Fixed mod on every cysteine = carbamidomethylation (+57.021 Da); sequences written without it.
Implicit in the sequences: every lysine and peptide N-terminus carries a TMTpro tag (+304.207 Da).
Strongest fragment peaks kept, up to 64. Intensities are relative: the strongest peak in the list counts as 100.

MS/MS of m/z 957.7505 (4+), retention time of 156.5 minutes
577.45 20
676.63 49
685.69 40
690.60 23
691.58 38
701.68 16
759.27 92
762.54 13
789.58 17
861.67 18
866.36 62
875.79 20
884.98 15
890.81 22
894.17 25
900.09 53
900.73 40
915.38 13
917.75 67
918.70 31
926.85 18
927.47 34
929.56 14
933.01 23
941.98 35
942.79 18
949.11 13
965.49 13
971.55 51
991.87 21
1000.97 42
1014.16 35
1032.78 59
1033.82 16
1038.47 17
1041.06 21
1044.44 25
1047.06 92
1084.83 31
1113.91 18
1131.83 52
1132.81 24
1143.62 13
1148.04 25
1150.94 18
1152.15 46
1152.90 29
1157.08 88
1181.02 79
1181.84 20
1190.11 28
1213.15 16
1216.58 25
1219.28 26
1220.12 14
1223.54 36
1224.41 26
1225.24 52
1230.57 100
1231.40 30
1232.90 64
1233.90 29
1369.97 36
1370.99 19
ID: GTLDALLAGERDPWTVSSEGVHTVDQVLSEVSR
ID confidence: 99%
Close rivals: none close
Modified residues: only the fixed ones | Formula: C159[13C]7H268N44[15N]2O57 | Matched intensity: 60% | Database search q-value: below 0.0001 | Organism: Homo sapiens
Peak identities: {"577.45": "y5", "685.69": "y12²⁺", "690.60": "y6", "691.58": "b4", "701.68": "b11²⁺", "759.27": "b12²⁺", "762.54": "b5", "789.58": "y7", "866.36": "b22³⁺", "875.79": "b6", "900.73": "b14²⁺ or y8-NH3", "915.38": "y17²⁺", "917.75": "y8", "918.70": "y8 iso1", "971.55": "b25³⁺", "991.87": "b16-H2O²⁺", "1000.97": "b16²⁺", "1014.16": "b26³⁺", "1032.78": "y9", "1033.82": "y9 iso1", "1044.44": "b17²⁺", "1131.83": "y10", "1132.81": "y10 iso1", "1152.15": "b19²⁺", "1157.08": "y21²⁺ or b30³⁺", "1181.02": "b20²⁺", "1190.11": "b31³⁺", "1230.57": "b21²⁺", "1232.90": "y11", "1233.90": "y11 iso1", "1369.97": "y12", "1370.99": "y12 iso1"}

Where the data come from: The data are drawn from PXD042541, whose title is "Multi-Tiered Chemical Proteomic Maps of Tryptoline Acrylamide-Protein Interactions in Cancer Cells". Sample species: Homo sapiens. Sample details: strain: Ramos; material: cells. Proteins were digested with trypsin. Precursors were fragmented using CID. Fragment masses are of low resolution, good to about 0.5 m/z.